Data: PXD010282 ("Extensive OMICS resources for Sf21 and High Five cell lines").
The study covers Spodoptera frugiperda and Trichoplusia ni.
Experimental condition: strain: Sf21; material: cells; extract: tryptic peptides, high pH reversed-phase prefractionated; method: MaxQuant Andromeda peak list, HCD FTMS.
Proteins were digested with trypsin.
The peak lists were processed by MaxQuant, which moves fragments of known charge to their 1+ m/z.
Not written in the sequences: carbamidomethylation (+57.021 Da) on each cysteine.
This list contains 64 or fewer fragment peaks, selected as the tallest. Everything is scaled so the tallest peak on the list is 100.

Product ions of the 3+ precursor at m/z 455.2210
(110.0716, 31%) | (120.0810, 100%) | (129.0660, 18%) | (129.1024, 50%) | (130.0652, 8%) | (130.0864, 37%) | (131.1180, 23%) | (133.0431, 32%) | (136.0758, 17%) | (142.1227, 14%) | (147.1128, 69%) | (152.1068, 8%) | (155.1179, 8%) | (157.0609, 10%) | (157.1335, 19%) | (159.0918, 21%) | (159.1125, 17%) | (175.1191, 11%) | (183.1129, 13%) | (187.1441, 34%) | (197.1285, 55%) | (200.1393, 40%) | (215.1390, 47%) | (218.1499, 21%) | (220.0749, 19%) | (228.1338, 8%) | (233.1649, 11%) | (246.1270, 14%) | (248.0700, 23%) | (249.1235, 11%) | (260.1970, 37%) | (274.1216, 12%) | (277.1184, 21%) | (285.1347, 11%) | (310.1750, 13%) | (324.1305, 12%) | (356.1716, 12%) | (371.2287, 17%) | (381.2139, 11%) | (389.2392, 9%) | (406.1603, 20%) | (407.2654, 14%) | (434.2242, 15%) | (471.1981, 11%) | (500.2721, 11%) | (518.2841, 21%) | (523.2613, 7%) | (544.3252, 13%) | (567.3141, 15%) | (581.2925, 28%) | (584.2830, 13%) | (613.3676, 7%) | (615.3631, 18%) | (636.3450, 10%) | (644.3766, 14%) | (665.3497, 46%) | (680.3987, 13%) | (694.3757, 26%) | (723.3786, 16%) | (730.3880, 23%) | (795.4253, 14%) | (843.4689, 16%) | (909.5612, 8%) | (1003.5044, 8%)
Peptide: ICSCLDAHFLK - 0.99
Modifications: only the fixed ones
Chemical formula: C59H94N16O17S2
Monoisotopic mass: 1362.6424 Da
Matched intensity: 38%
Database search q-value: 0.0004
Neutral mass: 1362.641 Da
Stretches of unproven order: I1-C2
Matched peaks:
immonium H 110.0716
immonium F 120.0810
y_1-H2O 129.1024
y_1-NH3 130.0864
immonium C(cam) 133.0431
y_1 147.1128
a_2 246.1270
y_2 260.1970
b_2 274.1216
DAH internal 324.1305
AHF internal 356.1716
y_3 407.2654
DAHF internal 471.1981
y_4 544.3252
y_5 615.3631
y_6 730.3880
y_7 843.4689
y_8 1003.5044